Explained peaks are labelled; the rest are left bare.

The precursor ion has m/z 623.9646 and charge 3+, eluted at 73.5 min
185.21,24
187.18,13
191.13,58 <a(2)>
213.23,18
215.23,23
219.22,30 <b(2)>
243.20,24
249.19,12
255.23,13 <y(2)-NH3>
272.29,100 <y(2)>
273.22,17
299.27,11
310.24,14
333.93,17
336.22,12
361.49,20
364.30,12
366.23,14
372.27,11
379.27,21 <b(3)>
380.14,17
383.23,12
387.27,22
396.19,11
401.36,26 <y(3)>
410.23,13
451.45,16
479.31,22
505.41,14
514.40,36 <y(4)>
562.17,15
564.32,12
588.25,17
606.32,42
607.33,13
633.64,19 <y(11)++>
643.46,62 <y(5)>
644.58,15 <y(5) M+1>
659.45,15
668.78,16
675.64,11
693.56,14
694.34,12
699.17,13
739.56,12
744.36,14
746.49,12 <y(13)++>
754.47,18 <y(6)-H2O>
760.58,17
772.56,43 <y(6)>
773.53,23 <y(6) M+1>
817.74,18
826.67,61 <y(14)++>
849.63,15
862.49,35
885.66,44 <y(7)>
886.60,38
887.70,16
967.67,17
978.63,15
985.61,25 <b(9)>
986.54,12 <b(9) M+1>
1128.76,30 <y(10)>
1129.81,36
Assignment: FAC[Carbamidomethyl]PEHGSVLEELEPR
Posterior probability: 99%
Modifications: carbamidomethylation on C3; Molecular formula: C81H124N22O27S; Theoretical neutral mass: 1868.8727 Da; Bonds covered: 10 of 15; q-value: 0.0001; Protein match: UvrABC system protein A (uvrA, Q46577); Position in protein: 257-272; Taxon: Deinococcus radiodurans; Stretches of unproven order: F1-A2, P4-E5, G7-V9, P15-R16

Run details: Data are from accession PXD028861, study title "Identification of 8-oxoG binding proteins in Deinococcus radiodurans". Material from Deinococcus radiodurans R1 = ATCC 13939 = DSM 20539 was analysed. Lysates were pulled down with biotinylated 8-oxoG or unmodified 24-mer RNA on streptavidin beads and eluted with high salt. The eluate was run briefly into SDS-PAGE and digested with trypsin in-gel. LC-MS/MS on Orbitrap, with Sequest HT spectral counting. The digestion used trypsin. Fragmentation: HCD. Fragment tolerance: 0.5 m/z.